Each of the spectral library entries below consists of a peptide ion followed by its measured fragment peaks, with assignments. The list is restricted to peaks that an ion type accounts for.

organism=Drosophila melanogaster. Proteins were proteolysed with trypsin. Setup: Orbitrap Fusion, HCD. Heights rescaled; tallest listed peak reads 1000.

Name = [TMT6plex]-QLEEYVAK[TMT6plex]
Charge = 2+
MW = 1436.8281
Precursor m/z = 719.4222
(230.170,1000) cleaved tag
(358.229,585) b1
(729.399,456) b4
(376.276,440) y1
(892.462,427) b5
(447.313,416) y2
(600.356,307) b3
(991.531,262) b6
(330.234,243) a1
(709.445,236) y4
(471.313,224) b2
(546.382,221) y3
(1080.618,201) y7
(967.531,178) y6
(838.488,176) y5
(1062.567,128) b7
(864.467,120) a5
(701.404,108) a4
(710.910,85) precursor-NH3++
(443.318,73) a2
(572.361,72) a3
(963.536,57) a6
(710.416,42) precursor-H2O++
(372.177,37) internal LEE
(820.478,33) y5-H2O
(243.134,29) internal LE
(136.076,25) Imm-Y
(949.520,25) y6-H2O
END
Confidence in the match: 99%

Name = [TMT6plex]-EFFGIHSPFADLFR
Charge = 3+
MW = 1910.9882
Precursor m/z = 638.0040
(710.371,1000) b4
(865.456,713) y7
(823.455,641) b5
(120.081,511) Imm-F
(230.170,461) cleaved tag
(795.460,451) a5
(952.489,300) y8
(435.271,274) y3
(653.349,179) b3
(175.119,176) y1
(768.403,169) y6
(359.213,165) b1
(506.281,146) b2
(621.336,108) y5
(225.098,107) internal HS
(431.192,104) internal PFAD
(550.298,70) y4
(730.363,65) b11-H2O++
(632.000,59) precursor-H2O+++
(480.760,57) b6++
(331.217,56) a1
(158.092,50) y1-NH3
END
Confidence in the match: 99%